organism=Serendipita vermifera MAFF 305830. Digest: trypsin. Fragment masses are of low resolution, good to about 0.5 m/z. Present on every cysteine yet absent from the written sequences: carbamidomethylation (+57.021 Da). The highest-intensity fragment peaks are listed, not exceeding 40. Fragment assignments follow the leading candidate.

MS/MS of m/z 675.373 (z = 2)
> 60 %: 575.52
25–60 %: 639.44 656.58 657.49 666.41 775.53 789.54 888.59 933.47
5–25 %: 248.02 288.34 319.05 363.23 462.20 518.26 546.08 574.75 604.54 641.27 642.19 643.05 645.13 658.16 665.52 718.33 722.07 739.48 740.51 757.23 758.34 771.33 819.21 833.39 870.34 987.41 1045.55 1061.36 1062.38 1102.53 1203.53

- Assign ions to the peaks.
  248.02 [y2]; 319.05 [y3]; 518.26 [y5]; 575.52 [y6]; 288.34 [y6^2]; 789.54 [y8]; 888.59 [y9]; 987.41 [y10]; 363.23 [b3]; 462.20 [b4]; 775.53 [b7]; 1102.53 [b11]; 1203.53 [b12]; 656.58 [b6-H2O]; 666.41 [prec-H2O^2]

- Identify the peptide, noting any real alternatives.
  1. TNFVVLTGAQATK 99%

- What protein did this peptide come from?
  GMC oxidoreductase (M408DRAFT_290573, A0A0C3AT13), residues 263 to 275.

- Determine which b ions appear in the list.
  b3, b4, b7, b11 and b12.